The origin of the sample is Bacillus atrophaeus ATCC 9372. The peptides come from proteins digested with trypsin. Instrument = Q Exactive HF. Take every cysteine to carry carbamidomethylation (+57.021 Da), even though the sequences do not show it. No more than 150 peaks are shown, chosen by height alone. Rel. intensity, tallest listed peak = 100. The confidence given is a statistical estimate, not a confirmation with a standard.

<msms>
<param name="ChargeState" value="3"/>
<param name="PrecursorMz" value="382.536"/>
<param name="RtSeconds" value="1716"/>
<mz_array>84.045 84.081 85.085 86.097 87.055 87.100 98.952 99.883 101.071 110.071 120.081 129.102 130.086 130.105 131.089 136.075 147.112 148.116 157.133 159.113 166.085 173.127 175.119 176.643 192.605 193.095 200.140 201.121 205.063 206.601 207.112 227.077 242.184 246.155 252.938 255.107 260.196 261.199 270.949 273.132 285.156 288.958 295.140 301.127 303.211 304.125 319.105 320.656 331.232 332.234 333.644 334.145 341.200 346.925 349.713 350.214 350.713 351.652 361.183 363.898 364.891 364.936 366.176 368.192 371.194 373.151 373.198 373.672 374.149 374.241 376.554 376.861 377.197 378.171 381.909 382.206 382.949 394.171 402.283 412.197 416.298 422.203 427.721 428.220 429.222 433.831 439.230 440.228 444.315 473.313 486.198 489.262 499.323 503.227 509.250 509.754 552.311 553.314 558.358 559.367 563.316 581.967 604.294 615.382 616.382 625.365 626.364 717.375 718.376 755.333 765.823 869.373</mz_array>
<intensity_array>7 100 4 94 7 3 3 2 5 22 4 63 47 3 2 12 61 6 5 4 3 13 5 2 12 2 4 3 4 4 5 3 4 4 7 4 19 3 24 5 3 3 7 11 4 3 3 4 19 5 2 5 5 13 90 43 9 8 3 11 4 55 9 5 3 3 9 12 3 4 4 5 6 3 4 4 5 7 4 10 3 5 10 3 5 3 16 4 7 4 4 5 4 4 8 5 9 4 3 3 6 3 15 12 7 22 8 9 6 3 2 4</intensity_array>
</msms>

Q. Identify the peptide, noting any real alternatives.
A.
#1 KYHLDDNLK | firm

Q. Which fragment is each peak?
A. [(84.081, "imm K-NH3"), (86.097, "imm L/I"), (129.102, "y1-H2O+"), (147.112, "y1+"), (130.086, "y1-NH3+"), (110.071, "imm H"), (260.196, "y2+"), (604.294, "y5+"), (136.075, "imm Y"), (412.197, "b3-NH3+"), (427.721, "y7++"), (717.375, "y6+"), (366.176, "int. HLD"), (509.250, "y8++"), (87.055, "imm N"), (148.116, "y1+ 13C"), (718.376, "y6+ 13C"), (377.197, "parent-NH3+++ 13C"), (376.861, "parent-NH3+++"), (429.222, "b3+"), (489.262, "y4+"), (509.754, "y8++ 13C"), (85.085, "imm K-NH3 13C"), (242.184, "y2-H2O+"), (320.656, "b5-NH3++"), (206.601, "b3-NH3++"), (869.373, "b7-NH3+"), (374.241, "y3+"), (755.333, "b6-NH3+"), (378.171, "b6-NH3++"), (87.100, "imm L/I 13C"), (428.220, "y7++ 13C"), (261.199, "y2+ 13C"), (130.105, "y1-H2O+ 13C"), (131.089, "y1-NH3+ 13C")]
Probable co-eluting peptide: M(+15.99)GNLAIK/2 at m/z 381.71, with b2+ 205.063, b3+ 319.105, y3+ 331.232, y4+ 444.315, b5+ 503.227, y5+ 558.358, y6+ 615.382